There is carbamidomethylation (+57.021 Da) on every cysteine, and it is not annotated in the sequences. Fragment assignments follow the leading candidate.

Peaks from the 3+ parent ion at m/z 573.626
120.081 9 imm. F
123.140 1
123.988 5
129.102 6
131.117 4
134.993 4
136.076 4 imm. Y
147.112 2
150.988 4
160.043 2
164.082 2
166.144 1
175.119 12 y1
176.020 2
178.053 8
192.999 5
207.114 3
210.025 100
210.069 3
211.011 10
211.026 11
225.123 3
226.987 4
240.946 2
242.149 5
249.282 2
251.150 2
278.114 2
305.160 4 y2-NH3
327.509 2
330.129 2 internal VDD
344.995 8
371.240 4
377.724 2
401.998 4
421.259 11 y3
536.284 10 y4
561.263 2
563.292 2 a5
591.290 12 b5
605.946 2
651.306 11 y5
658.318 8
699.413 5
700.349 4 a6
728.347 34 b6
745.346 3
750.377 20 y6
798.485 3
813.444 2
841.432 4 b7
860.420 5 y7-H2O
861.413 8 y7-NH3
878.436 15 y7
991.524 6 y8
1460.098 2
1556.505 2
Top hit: AARYEHIQVDDVFR
Certainty: near certain, 99%
Modified residues: none
Calculated mass: 1717.8536 Da
Matched intensity: 42%
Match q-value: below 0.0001
Protein match: Uncharacterized protein (LtaPh_1504100, A0A640KC04)
Protein positions: 109-122
Taxon: Leishmania tarentolae
Measured neutral mass: 1717.856 Da
Order not shown by the fragments: A1-E5, V12-F13

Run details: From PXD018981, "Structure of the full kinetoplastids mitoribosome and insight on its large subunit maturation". The study covers Leishmania tarentolae and Trypanosoma cruzi cruzi. Digestion was done with trypsin. Acquisition: HCD on Q Exactive.